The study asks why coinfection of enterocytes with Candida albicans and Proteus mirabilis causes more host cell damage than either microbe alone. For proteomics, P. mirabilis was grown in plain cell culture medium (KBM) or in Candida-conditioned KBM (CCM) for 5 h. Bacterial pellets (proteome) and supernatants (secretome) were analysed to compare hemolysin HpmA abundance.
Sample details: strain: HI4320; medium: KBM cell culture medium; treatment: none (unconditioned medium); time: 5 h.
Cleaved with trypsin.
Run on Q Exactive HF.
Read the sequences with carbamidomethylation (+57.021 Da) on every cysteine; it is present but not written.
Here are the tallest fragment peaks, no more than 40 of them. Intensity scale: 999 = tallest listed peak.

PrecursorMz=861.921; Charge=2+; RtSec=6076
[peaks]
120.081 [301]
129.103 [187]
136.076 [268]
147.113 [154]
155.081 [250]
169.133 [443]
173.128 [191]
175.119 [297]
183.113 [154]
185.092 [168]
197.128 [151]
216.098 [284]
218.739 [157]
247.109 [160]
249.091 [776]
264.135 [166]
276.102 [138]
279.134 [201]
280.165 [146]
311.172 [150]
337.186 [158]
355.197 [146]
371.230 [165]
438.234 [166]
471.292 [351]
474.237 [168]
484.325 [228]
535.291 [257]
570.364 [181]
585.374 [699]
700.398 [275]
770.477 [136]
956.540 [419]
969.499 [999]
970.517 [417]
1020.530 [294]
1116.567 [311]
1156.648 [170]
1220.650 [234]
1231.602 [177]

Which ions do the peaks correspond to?
y1 = 175.12 | y4 = 484.33 | y5 = 585.37 | y6 = 700.40 | y9 = 969.50 | y10 = 1116.57 | y11 = 1231.60 | b2-H2O = 183.11 | b3-H2O = 311.17 | b4-H2O = 474.24 | a2 = 173.13 | imm. F = 120.08 | imm. Y = 136.08

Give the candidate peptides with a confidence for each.
LSQYDFPGDDTPVIR
Conf.: confident
Other possibilities: n/a

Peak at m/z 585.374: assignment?
The peak at m/z 585.374 is y5: the last 5 residues (TPVIR), charge 1+.

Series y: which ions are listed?
y1, y4, y5, y6, y9, y10 and y11.

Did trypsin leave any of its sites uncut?
No, none.

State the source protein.
Elongation factor Tu (tufB, B4F1I0, Proteus mirabilis), residues 158 to 172.